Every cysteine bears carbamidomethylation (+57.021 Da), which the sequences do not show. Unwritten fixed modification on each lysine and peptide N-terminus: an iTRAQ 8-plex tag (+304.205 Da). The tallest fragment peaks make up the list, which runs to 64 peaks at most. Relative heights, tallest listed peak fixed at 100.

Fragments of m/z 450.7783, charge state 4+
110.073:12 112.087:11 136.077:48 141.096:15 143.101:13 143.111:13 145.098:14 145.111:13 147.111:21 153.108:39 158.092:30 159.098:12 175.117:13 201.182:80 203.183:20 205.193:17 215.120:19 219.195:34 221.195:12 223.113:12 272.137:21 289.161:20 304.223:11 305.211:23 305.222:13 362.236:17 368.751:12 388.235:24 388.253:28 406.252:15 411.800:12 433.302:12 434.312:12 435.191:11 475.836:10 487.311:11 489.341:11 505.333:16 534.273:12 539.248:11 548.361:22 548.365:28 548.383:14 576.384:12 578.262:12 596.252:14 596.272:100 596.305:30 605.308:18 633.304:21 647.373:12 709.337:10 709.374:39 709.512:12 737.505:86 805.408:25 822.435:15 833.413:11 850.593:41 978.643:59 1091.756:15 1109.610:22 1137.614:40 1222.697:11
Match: KIQIIGSYGGR
Est. probability: 0.99
Other contenders: none in contention
Monoisotopic mass: 1799.0879 Da
Matched intensity: 41%
Bond coverage: 8 of 10
Precursor neutral mass: 1799.084 Da
Residues whose order the peaks leave open: S7-Y8
Fragment ions:
110.073 12 unknown
112.087 11 Imm-R-NH3
136.077 48 Imm-Y
141.096 15 unknown
143.101 13 unknown
143.111 13 unknown
145.098 14 unknown
145.111 13 unknown
147.111 21 unknown
153.108 39 unknown
158.092 30 y1-NH3
159.098 12 unknown
175.117 13 y1
201.182 80 unknown
203.183 20 unknown
205.193 17 unknown
215.120 19 unknown
219.195 34 unknown
221.195 12 unknown
223.113 12 unknown
272.137 21 y3-NH3
289.161 20 y3
304.223 11 unknown
305.211 23 intact tag
305.222 13 unknown
362.236 17 unknown
368.751 12 unknown
388.235 24 unknown
388.253 28 unknown
406.252 15 unknown
411.800 12 unknown
433.302 12 unknown
434.312 12 unknown
435.191 11 y4-NH3
475.836 10 unknown
487.311 11 unknown
489.341 11 unknown
505.333 16 unknown
534.273 12 unknown
539.248 11 y5
548.361 22 unknown
548.365 28 unknown
548.383 14 unknown
576.384 12 unknown
578.262 12 y6-H2O
596.252 14 unknown
596.272 100 y6
596.305 30 unknown
605.308 18 unknown
633.304 21 unknown
647.373 12 unknown
709.337 10 unknown
709.374 39 y7
709.512 12 a1
737.505 86 b1
805.408 25 y8-NH3
822.435 15 y8
833.413 11 unknown
850.593 41 b2
978.643 59 b3
1091.756 15 unknown
1109.610 22 unknown
1137.614 40 unknown
1222.697 11 unknown

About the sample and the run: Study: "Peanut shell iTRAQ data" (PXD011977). The origin of the sample is Arachis hypogaea. The sample: run type: fraction series; material: shell; extract: high-pH reversed-phase peptide fraction; itraq channels: mixed treatment conditions. The digesting enzyme was trypsin. Acquisition instrument: TripleTOF 5600.